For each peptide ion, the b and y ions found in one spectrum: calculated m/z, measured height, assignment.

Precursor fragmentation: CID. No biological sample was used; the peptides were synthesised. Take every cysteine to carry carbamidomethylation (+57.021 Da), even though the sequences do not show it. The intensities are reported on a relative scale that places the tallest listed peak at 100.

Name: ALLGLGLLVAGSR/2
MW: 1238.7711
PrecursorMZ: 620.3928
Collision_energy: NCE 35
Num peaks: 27
175.119 1 y1
185.128 3 b2
262.151 18 y2
298.213 5 b3
319.172 65 y3
355.234 14 b4
358.227 1 y7^2+
390.210 66 y4
443.279 1 y9^2+
468.318 47 b5
471.790 3 y10^2+
489.278 70 y5
525.340 19 b6
528.332 56 y11^2+
584.874 4 y12^2+
602.362 67 y6
638.424 30 b7
715.446 19 y7
751.508 55 b8
772.468 100 y8
850.576 47 b9
885.552 11 y9
921.613 68 b10
942.573 33 y10
978.635 19 b11
1055.657 9 y11
1065.667 5 b12

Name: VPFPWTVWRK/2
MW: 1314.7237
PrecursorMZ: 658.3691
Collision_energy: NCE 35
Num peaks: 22
197.128 5 b2
303.214 2 y2
344.197 16 b3
345.208 3 y5^2+
438.248 5 y6^2+
441.250 2 b4
486.774 69 y7^2+
489.293 9 y3
560.309 88 y8^2+
585.316 15 b9^2+
588.362 9 y4
608.835 99 y9^2+
627.329 4 b5
689.409 15 y5
728.377 2 b6
827.445 3 b7
875.489 14 y6
972.541 100 y7
1013.524 1 b8
1119.610 25 y8
1169.625 2 b9
1216.663 2 y9

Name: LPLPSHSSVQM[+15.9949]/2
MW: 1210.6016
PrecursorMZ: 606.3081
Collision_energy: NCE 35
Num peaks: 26
211.144 18 b2
294.112 20 y2
323.190 1 b6^2+
324.228 25 b3
393.180 6 y3
396.171 1 y7^2+
410.222 2 b8^2+
421.281 1 b4
444.698 8 y8^2+
459.756 2 b9^2+
480.212 5 y4
501.240 20 y9^2+
508.313 3 b5
523.785 37 b10^2+
549.766 53 y10^2+
567.244 10 y5
645.372 12 b6
704.303 5 y6
732.404 7 b7
791.335 3 y7
819.436 10 b8
888.388 100 y8
918.504 67 b9
1001.472 20 y9
1046.563 72 b10
1098.525 2 y10

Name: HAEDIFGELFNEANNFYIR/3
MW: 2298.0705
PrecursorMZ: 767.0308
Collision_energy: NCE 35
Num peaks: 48
226.137 1 y3^2+
227.090 1 b4^2+
288.203 20 y2
338.146 1 b3
357.166 1 b6^2+
385.677 3 b7^2+
413.714 1 y6^2+
449.233 1 y7^2+
450.198 6 b8^2+
451.266 54 y3
453.173 3 b4
506.740 22 b9^2+
513.754 4 y8^2+
566.257 12 b5
570.775 14 y9^2+
580.275 17 b10^2+
598.335 32 y4
637.296 7 b11^2+
644.309 11 y10^2+
700.852 6 y11^2+
701.817 78 b12^2+
712.378 21 y5
713.325 20 b6
737.336 16 b13^2+
770.347 1 b7
793.884 2 y13^2+
794.357 12 b14^2+
826.421 38 y6
851.379 39 b15^2+
867.418 3 y14^2+
897.458 44 y7
899.389 44 b8
923.960 1 y15^2+
924.913 89 b16^2+
981.473 1 y16^2+
1006.445 59 b17^2+
1012.473 41 b9
1026.500 12 y8
1045.995 8 y17^2+
1062.987 100 b18^2+
1081.513 1 y18^2+
1140.543 20 y9
1159.542 19 b10
1273.585 4 b11
1287.612 5 y10
1400.696 1 y11
1402.627 2 b12
1473.664 1 b13

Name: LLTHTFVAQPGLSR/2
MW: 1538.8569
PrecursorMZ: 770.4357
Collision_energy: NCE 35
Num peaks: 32
227.175 1 b2
262.151 1 y2
328.223 1 b3
375.235 2 y3
414.240 1 y8^2+
432.257 1 y4
442.255 1 b8^2+
465.282 3 b4
506.285 1 b9^2+
529.309 19 y5
538.298 4 y10^2+
566.330 5 b5
583.322 1 b11^2+
606.828 6 y11^2+
657.352 100 y12^2+
657.368 100 y6
683.380 2 b13^2+
713.398 9 b6
713.894 9 y13^2+
728.405 16 y7
812.466 7 b7
827.473 9 y8
883.504 6 b8
974.542 13 y9
1011.562 14 b9
1075.589 10 y10
1108.615 1 b10
1165.636 2 b11
1212.648 1 y11
1278.720 2 b12
1313.696 7 y12
1365.753 1 b13

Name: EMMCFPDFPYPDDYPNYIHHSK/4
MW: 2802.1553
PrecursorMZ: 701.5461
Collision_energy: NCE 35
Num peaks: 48
234.145 1 y2
261.090 4 b2
262.142 1 y6^3+
300.156 1 y7^3+
311.177 1 y5^2+
371.204 2 y3
392.131 2 b3
425.204 3 y10^3+
463.546 1 y11^3+
495.897 21 y12^3+
498.257 5 y8^2+
508.263 3 y4
550.251 4 y13^3+
552.161 4 b4
579.788 10 y9^2+
582.602 73 y14^3+
621.347 6 y5
631.625 21 y15^3+
637.302 7 y10^2+
694.815 3 y11^2+
702.318 3 y17^3+
743.341 77 y12^2+
751.341 23 y18^3+
784.410 2 y6
796.283 2 b6
804.685 6 y19^3+
824.873 19 y13^2+
848.365 7 y20^3+
857.346 1 b20^3+
873.400 100 y14^2+
886.357 2 b21^3+
898.453 2 y7
911.310 16 b7
946.934 9 y15^2+
995.506 4 y8
1004.447 5 y16^2+
1052.974 2 y17^2+
1058.378 20 b8
1126.508 1 y18^2+
1155.431 2 b9
1158.569 2 y9
1206.523 1 y19^2+
1216.987 1 b19^2+
1273.596 1 y10
1318.494 1 b10
1388.623 1 y11
1485.676 1 y12
1530.574 1 b12

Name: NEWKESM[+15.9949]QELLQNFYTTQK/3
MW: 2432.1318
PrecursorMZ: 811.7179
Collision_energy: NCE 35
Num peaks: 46
239.137 1 y4^2+
244.093 4 b2
275.171 3 y2
279.637 1 b4^2+
344.158 1 b5^2+
376.219 34 y3
387.674 2 b6^2+
394.203 1 y6^2+
430.172 14 b3
451.224 2 y7^2+
461.192 3 b7^2+
477.267 50 y4
515.254 11 y8^2+
525.221 4 b8^2+
558.267 7 b4
571.796 12 y9^2+
589.743 39 b9^2+
628.338 7 y10^2+
640.330 50 y5
646.285 81 b10^2+
687.310 9 b5
702.827 38 b11^2+
766.856 74 b12^2+
774.342 17 b6
787.398 42 y6
823.878 11 b13^2+
830.406 6 y13^2+
873.922 4 y14^2+
897.412 89 b14^2+
901.441 62 y7
921.377 8 b7
978.943 80 b15^2+
1002.491 4 y16^2+
1029.467 100 b16^2+
1029.500 100 y8
1049.436 9 b8
1079.991 19 b17^2+
1095.530 19 y17^2+
1142.584 25 y9
1144.020 31 b18^2+
1178.478 14 b9
1255.668 7 y10
1291.562 21 b10
1384.711 1 y11
1404.646 14 b11
1532.705 2 b12

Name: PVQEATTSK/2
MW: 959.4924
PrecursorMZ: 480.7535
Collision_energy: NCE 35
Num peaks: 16
147.113 4 y1
197.128 18 b2
234.145 2 y2
318.664 1 y6^2+
325.187 11 b3
335.193 7 y3
382.693 2 y7^2+
436.240 19 y4
454.230 30 b4
507.277 13 y5
525.267 7 b5
636.320 27 y6
727.362 4 b7
764.378 100 y7
814.394 5 b8
863.447 12 y8

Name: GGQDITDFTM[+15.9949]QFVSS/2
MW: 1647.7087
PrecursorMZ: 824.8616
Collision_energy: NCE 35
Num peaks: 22
243.109 2 b3
292.150 2 y3
358.136 8 b4
439.219 5 y4
471.220 27 b5
567.277 8 y5
572.267 13 b6
687.294 14 b7
714.313 15 y6
815.360 100 y7
834.363 8 b8
935.411 8 b9
962.429 10 y8
1077.456 12 y9
1082.446 10 b10
1178.503 34 y10
1210.505 17 b11
1291.588 4 y11
1357.573 16 b12
1406.614 1 y12
1456.641 11 b13
1543.673 1 b14